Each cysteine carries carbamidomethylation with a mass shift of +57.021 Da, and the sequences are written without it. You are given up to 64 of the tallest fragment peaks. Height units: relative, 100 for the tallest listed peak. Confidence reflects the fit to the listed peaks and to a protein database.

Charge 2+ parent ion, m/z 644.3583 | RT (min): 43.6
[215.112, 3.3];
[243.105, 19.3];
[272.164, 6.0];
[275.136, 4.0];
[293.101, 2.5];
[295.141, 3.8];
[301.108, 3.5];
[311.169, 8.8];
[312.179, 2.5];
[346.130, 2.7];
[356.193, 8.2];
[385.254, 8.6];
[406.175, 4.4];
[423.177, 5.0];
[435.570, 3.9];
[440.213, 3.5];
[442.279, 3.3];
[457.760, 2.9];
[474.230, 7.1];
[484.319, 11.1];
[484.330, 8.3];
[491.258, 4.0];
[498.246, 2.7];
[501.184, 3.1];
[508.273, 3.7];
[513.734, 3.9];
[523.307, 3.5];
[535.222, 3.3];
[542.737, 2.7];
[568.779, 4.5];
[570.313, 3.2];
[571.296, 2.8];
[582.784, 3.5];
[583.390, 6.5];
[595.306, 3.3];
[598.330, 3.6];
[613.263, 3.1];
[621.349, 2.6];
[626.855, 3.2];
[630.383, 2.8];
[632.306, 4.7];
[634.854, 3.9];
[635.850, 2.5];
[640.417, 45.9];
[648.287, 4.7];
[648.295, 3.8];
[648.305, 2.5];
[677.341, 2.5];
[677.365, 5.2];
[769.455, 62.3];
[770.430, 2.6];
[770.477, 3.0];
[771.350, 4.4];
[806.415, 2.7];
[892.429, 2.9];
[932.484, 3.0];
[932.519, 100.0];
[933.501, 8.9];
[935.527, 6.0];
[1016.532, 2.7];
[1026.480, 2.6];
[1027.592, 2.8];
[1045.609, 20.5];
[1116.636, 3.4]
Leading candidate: GNAIYEGVVLPR
Posterior probability: 99%
Calculated mass: 1286.6983 Da | Matched intensity: 62% | Backbone bonds with an ion: 9 of 11 | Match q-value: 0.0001 | Precursor neutral mass: 1286.702 Da
Peaks accounted for: 215.11 a3 | 243.11 b3 | 356.19 b4 | 385.25 y3 | 457.76 y8-H2O^2 | 484.32 y4 | 523.31 y9^2 | 583.39 y5 | 635.85 prec-NH3^2 | 640.42 y6 | 648.30 b6 | 769.46 y7 | 932.52 y8 | 1016.53 b10 | 1027.59 y9-H2O | 1045.61 y9 | 1116.64 y10

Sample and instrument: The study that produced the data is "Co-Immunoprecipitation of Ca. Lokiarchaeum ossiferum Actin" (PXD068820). The sample was prepared from Candidatus Lokiarchaeum ossiferum. Sample details: material: formaldehyde-crosslinked cell lysate; treatment: anti-Lokiactin antibody pull-down; extract: immunoprecipitation, on-bead digest. The sample was digested using trypsin. Instrument used: timsTOF HT.